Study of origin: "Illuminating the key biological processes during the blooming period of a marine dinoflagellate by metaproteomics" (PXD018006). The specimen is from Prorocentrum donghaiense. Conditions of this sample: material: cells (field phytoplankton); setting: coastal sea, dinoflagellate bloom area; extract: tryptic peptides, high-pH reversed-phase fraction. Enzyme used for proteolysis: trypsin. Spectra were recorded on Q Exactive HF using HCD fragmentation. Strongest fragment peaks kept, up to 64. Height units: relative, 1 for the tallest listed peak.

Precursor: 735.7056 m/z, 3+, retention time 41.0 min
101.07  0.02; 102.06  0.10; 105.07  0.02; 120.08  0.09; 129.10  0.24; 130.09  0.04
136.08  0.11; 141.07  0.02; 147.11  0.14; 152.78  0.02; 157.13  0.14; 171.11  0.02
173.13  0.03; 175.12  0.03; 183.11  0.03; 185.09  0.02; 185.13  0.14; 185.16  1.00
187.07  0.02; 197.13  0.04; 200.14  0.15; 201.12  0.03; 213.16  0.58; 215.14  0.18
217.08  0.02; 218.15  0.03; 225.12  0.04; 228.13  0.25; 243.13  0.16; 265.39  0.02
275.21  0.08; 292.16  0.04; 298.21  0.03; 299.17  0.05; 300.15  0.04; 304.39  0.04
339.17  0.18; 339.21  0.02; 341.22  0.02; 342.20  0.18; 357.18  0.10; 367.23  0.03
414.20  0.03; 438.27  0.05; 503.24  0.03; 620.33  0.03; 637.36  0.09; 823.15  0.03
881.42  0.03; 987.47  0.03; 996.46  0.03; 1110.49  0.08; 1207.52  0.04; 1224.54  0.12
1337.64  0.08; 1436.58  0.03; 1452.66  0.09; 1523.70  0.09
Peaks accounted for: 147.11 = y1; 275.21 = y2; 438.27 = y3; 637.36 = y5; 881.42 = y7; 996.46 = y8; 1110.49 = y9; 1224.54 = y10; 1337.64 = y11; 1452.66 = y12; 1523.70 = y13; 213.16 = b2; 342.20 = b3; 129.10 = y1-H2O; 130.09 = y1-NH3; 620.33 = y5-NH3; 1207.52 = y10-NH3; 185.16 = a2; 157.13 = LA-CO internal; 185.13 = LA internal; 187.07 = AD internal; 200.14 = LN-CO internal; 215.14 = LE-CO internal; 225.12 = LE-H2O internal; 228.13 = LN internal; 243.13 = LE internal; 292.16 = YK internal; 299.17 = NLA internal; 300.15 = LAD internal; 339.17 = ELN-H2O internal; 341.22 = LNL internal; 357.18 = ELN internal; 414.20 = NLAD internal; 101.07 = imm Q; 102.06 = imm E; 136.08 = imm Y
Top candidate: VLELNLADLNNDEDQAYKK
Confidence in the match: 99%
Calculated monoisotopic mass: 2204.0961 Da
Error: -0.5 ppm
Share of listed intensity explained: 88%
Cleavages seen: 13 of 18
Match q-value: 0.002